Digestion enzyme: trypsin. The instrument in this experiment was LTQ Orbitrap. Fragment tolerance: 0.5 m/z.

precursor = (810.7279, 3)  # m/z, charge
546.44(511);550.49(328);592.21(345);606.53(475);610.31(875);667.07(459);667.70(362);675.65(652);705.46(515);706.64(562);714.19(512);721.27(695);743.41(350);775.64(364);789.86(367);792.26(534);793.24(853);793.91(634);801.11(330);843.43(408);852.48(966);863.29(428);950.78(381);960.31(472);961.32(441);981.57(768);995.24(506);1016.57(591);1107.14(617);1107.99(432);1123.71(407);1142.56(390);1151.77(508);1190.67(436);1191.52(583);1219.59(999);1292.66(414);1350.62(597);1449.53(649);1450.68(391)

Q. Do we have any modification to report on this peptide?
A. Modifications to report: none.

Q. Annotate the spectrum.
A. 705.46 -> y6 | 852.48 -> y7 +F | 981.57 -> y8 +E | 606.53 -> y10^2+ +MV | 995.24 -> y16^2+ | 706.64 -> y17^3+ +Q | 1123.71 -> y18^2+ +E | 1219.59 -> b10 | 610.31 -> b10^2+ | 1350.62 -> b11 +M | 789.86 -> b13^2+ +VE | 863.29 -> b14^2+ +F | 1107.14 -> b18^2+ | 1142.56 -> b19^2+ +A

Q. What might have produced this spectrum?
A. LAEQAERYEEMVEFMEKVAK (confidence 99%)